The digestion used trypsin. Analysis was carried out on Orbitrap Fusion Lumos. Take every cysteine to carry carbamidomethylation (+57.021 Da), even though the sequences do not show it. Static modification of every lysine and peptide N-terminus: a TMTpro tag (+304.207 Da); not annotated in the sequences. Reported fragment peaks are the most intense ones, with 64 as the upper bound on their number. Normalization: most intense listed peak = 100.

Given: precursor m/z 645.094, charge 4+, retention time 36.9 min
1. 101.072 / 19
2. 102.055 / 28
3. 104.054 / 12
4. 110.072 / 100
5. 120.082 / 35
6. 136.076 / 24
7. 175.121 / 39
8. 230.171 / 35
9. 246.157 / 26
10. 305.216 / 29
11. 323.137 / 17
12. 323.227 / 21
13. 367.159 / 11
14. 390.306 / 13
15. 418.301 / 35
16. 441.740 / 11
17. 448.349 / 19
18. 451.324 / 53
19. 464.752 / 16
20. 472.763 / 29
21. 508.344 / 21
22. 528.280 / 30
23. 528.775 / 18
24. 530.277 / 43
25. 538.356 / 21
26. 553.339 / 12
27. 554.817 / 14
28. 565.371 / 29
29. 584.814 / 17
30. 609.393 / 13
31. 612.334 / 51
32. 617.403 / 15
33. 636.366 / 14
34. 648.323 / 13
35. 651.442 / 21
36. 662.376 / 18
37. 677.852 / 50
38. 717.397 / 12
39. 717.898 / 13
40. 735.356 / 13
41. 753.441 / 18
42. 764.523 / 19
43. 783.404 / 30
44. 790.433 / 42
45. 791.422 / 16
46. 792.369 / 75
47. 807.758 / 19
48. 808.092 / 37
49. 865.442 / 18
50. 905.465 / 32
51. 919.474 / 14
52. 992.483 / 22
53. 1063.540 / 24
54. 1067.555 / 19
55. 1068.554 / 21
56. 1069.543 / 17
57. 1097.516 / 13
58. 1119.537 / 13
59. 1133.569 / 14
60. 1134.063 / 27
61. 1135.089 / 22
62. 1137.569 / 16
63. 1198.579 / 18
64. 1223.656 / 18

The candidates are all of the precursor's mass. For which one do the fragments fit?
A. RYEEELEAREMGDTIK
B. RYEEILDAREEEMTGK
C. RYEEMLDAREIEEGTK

B fits best.

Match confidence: high
Peak annotations: 102.055 [immonium E] | 104.054 [immonium M] | 136.076 [immonium Y] | 246.157 [y2-NH3^2] | 305.216 [whole tag] | 441.740 [b4^2] | 451.324 [y1] | 508.344 [y2] | 528.280 [y11^3] | 554.817 [b6^2] | 609.393 [y3] | 612.334 [b7^2] | 677.852 [y9^2] | 717.397 [b9-NH3^2] | 717.898 [b9-NH3^2 isotope] | 735.356 [y10^2] | 783.404 [y11-NH3^2] | 790.433 [b10^2] | 865.442 [b4-NH3] | 919.474 [b12^2] | 1223.656 [b7]